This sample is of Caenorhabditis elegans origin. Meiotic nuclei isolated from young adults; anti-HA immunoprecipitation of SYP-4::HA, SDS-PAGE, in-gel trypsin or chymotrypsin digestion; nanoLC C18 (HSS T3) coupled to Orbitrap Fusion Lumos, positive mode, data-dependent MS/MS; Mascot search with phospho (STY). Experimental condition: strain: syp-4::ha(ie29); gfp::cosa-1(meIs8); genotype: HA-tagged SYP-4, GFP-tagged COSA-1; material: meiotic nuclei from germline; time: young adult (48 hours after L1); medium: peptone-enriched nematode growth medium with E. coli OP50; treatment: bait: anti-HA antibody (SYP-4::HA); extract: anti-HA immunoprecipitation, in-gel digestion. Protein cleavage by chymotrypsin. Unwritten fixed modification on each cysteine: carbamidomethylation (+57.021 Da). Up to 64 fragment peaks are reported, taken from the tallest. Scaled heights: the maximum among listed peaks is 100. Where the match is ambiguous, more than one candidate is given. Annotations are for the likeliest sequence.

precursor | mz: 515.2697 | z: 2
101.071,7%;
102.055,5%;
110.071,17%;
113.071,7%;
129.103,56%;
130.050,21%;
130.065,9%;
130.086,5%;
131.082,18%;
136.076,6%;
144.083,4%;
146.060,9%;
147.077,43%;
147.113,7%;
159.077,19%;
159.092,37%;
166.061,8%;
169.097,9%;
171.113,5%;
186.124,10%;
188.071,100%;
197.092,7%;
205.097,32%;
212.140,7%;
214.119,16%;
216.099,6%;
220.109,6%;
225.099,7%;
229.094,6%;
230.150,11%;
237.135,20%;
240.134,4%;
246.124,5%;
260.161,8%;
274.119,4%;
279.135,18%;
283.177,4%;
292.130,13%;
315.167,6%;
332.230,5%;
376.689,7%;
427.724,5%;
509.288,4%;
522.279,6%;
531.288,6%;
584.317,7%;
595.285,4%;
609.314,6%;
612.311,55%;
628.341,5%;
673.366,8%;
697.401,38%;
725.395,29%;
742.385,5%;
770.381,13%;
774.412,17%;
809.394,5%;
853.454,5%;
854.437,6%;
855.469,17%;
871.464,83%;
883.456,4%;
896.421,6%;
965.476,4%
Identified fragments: 147.077 [y(1)], 260.161 [y(2)], 673.366 [y(5)], 774.412 [y(6)], 871.464 [y(7)], 159.077 [b(2)], 770.381 [b(7)], 130.050 [y(1)-NH3], 853.454 [y(7)-H2O], 854.437 [y(7)-NH3], 427.724 [y(7)-NH3++], 376.689 [b(7)-H2O++], 131.082 [a(2)], 742.385 [a(7)], 612.311 [int PTREQ], 725.395 [int PTREQI], 101.071 [imm(Q)], 102.055 [imm(E)]
Rank 1: GTPTREQIQ (near certain)
Modified residues: none | Precursor error: -0.2 ppm | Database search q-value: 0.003 | Source protein: Glycogen synthase kinase-3 (gsk-3, Q9U2Q9) | Protein positions: 254-262 | Species: Caenorhabditis elegans | Peptide ends: one end was not made by the enzyme | Stretches of unproven order: G1-T2, R5-Q7